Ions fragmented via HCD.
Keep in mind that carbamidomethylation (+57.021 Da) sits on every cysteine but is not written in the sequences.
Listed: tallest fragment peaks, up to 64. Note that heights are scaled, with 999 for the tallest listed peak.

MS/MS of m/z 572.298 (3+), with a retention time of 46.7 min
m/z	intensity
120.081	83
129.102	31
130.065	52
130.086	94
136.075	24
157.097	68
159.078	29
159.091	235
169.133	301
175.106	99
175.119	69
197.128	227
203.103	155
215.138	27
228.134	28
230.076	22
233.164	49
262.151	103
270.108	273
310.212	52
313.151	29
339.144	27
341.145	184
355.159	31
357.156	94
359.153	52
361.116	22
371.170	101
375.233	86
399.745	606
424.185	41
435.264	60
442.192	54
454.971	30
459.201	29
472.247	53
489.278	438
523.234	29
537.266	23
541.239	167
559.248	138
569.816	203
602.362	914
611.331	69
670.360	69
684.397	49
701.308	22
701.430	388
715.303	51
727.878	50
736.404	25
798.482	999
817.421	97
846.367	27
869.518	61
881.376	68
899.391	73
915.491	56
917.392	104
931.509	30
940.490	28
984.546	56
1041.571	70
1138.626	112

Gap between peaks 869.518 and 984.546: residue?
They sit 115.028 apart, and that matches aspartate (D) (residue mass 115.027).

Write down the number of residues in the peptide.
It has 16 residues.

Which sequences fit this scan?
TTWSTPGDAPVINLSR (secure, 99%)

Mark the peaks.
159.09  imm. W
169.13  int PV-CO
175.11  a2
175.12  y1
197.13  int PV
203.10  b2
228.13  int IN
262.15  y2
270.11  int PGD
310.21  int PVI
341.15  int PGDA
371.17  b3-H2O
375.23  y3
399.75  y7(2+)
435.26  y8(2+)
472.25  y4-NH3
489.28  y4
537.27  int PGDAPV
559.25  b5-H2O
569.82  y11(2+)
602.36  y5
611.33  y12-H2O(2+)
684.40  y6-NH3
701.43  y6
798.48  y7
846.37  b8
869.52  y8
899.39  b9-H2O
917.39  b9
984.55  y9
1041.57  y10
1138.63  y11

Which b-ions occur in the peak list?
b2, b8 and b9.